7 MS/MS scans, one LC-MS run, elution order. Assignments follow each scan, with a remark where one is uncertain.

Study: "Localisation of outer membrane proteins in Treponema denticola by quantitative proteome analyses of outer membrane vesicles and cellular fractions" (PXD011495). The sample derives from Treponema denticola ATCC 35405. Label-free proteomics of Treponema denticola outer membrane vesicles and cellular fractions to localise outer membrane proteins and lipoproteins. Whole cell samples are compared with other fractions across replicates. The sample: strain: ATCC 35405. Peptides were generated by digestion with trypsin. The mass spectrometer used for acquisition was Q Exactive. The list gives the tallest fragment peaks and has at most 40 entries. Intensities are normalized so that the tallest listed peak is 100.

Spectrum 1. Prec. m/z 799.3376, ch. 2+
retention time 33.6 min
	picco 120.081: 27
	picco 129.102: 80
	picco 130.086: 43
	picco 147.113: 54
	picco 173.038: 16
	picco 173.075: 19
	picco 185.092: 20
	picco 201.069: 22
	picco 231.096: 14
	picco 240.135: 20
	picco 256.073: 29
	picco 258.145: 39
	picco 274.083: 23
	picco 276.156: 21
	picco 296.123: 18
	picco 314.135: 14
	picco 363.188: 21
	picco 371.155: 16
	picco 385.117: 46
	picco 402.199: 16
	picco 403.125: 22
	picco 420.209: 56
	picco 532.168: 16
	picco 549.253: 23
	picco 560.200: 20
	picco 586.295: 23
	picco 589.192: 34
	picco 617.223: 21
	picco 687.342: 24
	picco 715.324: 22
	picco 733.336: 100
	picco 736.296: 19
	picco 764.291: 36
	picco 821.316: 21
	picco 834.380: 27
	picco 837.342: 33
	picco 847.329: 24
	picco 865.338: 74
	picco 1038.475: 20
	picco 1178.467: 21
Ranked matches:
1. M(ox)AT(-h2o)EEGFTPSEGSEK - 40%
2. M(ox)ATEE(-h2o)GFTPSEGSEK - 15%
3. M(ox)ATE(-h2o)EGFTPSEGSEK - 15%
Localization is not certain.
Peaks accounted for (top candidate): 147.113 [y_1] | 276.156 [y_2] | 363.188 [y_3] | 420.209 [y_4] | 549.253 [y_5] | 733.336 [y_7] | 834.380 [y_8] | 1038.475 [y_10] | 560.200 [b_5] | 617.223 [b_6] | 764.291 [b_7] | 865.338 [b_8] | 1178.467 [b_11] | 129.102 [y_1-18] | 130.086 [y_1-17] | 258.145 [y_2-18] | 402.199 [y_4-18] | 715.324 [y_7-18] | 201.069 [b_2-18] | 847.329 [b_8-18] | 736.296 [a_7] | 837.342 [a_8] | 185.092 [internal PS] | 296.123 [internal PSE-18] | 314.135 [internal PSE] | 371.155 [internal PSEG] | 120.081 [immonium F]

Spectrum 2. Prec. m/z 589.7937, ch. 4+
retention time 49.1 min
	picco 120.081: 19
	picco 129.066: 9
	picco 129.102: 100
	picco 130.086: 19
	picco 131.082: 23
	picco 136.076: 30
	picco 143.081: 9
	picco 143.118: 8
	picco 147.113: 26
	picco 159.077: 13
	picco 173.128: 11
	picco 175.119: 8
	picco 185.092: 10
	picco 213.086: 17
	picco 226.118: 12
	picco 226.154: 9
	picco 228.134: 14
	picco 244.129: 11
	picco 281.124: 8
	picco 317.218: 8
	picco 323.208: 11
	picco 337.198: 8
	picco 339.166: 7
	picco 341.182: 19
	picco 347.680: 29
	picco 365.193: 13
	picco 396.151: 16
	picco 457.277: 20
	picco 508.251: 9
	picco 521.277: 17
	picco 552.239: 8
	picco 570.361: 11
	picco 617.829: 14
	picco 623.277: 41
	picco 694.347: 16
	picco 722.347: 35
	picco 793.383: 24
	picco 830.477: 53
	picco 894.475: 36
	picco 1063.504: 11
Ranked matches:
1. AGVHE(me)DVAAGSNPDKPYLGM(ox)GLK - 85%
Theoretical neutral mass: 2355.1529 Da
Organism: Treponema denticola
Residues whose order the peaks leave open: A1-G2, A9-N12, P13-K15, P16-L18, G19-M20, G21-L22
Peaks accounted for: 147.113 [y_1] | 317.218 [y_3] | 521.277 [y_5] | 894.475 [y_8] | 617.829 [y_11^2] | 129.066 [b_2] | 228.134 [b_3] | 365.193 [b_4] | 508.251 [b_5] | 623.277 [b_6] | 722.347 [b_7] | 793.383 [b_8] | 129.102 [y_1-18] | 130.086 [y_1-17] | 457.277 [y_5-64] | 570.361 [y_6-64] | 830.477 [y_8-64] | 337.198 [a_4] | 694.347 [a_7] | 341.182 [internal PDK] | 396.151 [internal HE(me)D] | 136.076 [immonium Y]

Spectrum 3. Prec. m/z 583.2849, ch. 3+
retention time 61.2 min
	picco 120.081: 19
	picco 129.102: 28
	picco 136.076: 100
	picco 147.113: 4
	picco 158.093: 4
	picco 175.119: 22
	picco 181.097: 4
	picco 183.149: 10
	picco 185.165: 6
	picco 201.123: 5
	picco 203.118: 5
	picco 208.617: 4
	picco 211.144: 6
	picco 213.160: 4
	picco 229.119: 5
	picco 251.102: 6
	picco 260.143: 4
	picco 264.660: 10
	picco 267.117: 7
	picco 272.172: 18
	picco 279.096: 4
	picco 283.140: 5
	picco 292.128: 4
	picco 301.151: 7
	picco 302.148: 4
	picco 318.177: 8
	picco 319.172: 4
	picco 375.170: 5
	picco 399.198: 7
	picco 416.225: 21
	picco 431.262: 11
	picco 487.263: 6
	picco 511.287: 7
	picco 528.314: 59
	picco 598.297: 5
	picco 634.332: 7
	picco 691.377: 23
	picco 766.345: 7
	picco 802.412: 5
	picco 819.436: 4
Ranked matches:
1. MKDLYDYQYPIE(me)R - 90%
Theoretical neutral mass: 1746.8287 Da
Organism: Treponema denticola
Residues whose order the peaks leave open: M1-K2, L4-D6
Peaks accounted for: 175.119 [y_1] | 318.177 [y_2] | 431.262 [y_3] | 528.314 [y_4] | 264.660 [y_4^2] | 691.377 [y_5] | 819.436 [y_6] | 260.143 [b_2] | 375.170 [b_3] | 766.345 [b_6] | 158.093 [y_1-17] | 301.151 [y_2-17] | 511.287 [y_4-17] | 802.412 [y_6-17] | 183.149 [internal PI-28] | 201.123 [internal DL-28] | 211.144 [internal PI] | 229.119 [internal DL] | 251.102 [internal YD-28] | 279.096 [internal YD] | 292.128 [internal YQ] | 136.076 [immonium Y]

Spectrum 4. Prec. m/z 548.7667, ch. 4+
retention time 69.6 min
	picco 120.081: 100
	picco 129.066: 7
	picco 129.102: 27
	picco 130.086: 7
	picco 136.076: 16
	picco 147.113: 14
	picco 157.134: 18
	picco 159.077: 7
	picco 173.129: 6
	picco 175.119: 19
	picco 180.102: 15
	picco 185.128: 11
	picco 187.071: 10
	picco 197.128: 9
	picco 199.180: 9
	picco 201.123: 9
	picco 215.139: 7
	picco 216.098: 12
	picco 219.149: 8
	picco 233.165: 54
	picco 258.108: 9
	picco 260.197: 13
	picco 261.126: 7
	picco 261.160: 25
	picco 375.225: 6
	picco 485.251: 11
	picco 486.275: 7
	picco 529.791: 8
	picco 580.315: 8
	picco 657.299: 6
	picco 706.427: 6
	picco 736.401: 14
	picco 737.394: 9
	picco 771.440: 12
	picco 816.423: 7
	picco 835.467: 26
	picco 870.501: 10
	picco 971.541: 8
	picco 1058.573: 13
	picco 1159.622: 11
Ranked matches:
1. TNEKPFVVASAEFNGDFYR via the M+1 peak - 80%
Peaks accounted for: 175.119 [y_1] | 485.251 [y_3] | 657.299 [y_5] | 216.098 [b_2] | 816.423 [b_7] | 120.081 [immonium F] | 136.076 [immonium Y]

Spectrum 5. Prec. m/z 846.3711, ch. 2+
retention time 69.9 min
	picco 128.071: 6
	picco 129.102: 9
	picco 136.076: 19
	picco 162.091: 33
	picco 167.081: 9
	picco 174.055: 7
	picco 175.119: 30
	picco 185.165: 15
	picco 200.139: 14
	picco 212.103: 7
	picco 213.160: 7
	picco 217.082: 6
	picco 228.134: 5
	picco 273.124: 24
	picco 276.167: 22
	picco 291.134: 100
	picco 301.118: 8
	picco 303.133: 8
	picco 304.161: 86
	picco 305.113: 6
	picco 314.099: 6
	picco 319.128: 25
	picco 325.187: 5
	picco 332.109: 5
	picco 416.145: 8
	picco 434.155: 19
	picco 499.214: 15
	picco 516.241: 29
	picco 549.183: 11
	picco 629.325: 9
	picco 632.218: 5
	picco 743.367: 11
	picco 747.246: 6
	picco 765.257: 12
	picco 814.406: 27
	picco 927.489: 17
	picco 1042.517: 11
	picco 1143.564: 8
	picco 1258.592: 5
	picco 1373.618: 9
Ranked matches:
1. (+26)-EYDDTDIANLPDER - 85%
Theoretical neutral mass: 1690.7322 Da
Organism: Treponema denticola
Residues whose order the peaks leave open: E1-Y2, P11-D12
Peaks accounted for: 175.119 [y_1] | 304.161 [y_2] | 516.241 [y_4] | 629.325 [y_5] | 743.367 [y_6] | 814.406 [y_7] | 927.489 [y_8] | 1042.517 [y_9] | 1143.564 [y_10] | 1258.592 [y_11] | 1373.618 [y_12] | 319.128 [b_2] | 434.155 [b_3] | 549.183 [b_4] | 765.257 [b_6] | 499.214 [y_4-17] | 301.118 [b_2-18] | 416.145 [b_3-18] | 632.218 [b_5-18] | 747.246 [b_6-18] | 128.071 [a_1] | 291.134 [a_2] | 200.139 [internal NL-28] | 217.082 [internal DT] | 228.134 [internal NL] | 314.099 [internal DDT-18] | 325.187 [internal NLP] | 332.109 [internal DDT] | 136.076 [immonium Y]

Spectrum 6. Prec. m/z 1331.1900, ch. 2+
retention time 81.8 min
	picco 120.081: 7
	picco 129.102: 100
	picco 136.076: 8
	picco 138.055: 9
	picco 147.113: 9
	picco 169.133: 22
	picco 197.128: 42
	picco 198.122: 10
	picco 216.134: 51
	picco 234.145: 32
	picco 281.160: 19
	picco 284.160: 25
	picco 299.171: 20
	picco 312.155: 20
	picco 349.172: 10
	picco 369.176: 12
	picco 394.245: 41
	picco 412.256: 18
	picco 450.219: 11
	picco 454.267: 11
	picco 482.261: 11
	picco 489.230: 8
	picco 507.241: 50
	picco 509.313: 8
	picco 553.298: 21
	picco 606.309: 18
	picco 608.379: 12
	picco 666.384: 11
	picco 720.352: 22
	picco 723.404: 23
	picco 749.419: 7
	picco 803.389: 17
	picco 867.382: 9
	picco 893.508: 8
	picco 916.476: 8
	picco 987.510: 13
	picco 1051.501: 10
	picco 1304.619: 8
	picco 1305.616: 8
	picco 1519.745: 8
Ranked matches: no confident match

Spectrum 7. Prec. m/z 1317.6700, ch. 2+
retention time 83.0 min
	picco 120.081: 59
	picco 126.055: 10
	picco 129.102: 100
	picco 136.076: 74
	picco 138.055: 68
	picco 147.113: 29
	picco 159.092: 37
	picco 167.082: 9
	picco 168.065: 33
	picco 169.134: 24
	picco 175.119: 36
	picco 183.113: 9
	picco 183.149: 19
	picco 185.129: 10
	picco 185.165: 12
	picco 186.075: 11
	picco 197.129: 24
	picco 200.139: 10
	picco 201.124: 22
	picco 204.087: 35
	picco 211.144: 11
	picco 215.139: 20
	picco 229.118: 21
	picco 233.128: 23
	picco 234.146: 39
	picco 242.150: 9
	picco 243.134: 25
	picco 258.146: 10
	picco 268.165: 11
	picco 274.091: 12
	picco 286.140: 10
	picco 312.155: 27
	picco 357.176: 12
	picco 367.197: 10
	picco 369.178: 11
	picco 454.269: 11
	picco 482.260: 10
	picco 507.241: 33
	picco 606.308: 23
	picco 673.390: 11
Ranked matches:
1. LGSKPVDGLALTLAM(ox)DALMN(deam)VGTDSK - 45%
Peaks accounted for: 147.113 [y_1] | 234.146 [y_2] | 507.241 [y_5] | 606.308 [y_6] | 258.146 [b_3] | 129.102 [y_1-18]